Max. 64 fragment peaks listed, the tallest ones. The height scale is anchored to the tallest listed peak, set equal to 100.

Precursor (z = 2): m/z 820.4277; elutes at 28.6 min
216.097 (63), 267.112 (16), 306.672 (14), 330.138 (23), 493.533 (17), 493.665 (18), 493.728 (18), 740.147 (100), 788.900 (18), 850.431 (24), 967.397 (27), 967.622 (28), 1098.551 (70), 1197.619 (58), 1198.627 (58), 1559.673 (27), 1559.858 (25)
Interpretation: NTNIVTFYGLQGQGK
P(correct): 90%
Modifications: none; Formula: C73H114N20O23; Theoretical neutral mass: 1638.8366 Da; Error: +2.6 ppm; Cleavages seen: 5 of 14; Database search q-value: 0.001; Protein: signal-recognition-particle GTPase (SS50377_17855, V6LFQ9); Residues: 95-109; Protein's organism: Spironucleus salmonicida
Assigned peaks: 1098.551 y10, 216.097 b2, 1198.627 y11 13C, 1197.619 y11, 850.431 y8, 330.138 b3

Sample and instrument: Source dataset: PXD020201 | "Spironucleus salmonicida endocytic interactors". The sample originates from Spironucleus salmonicida. The sample: extract: native anti-HA co-immunoprecipitation eluate. Cleavage enzyme: trypsin. Acquired on Orbitrap Fusion Lumos.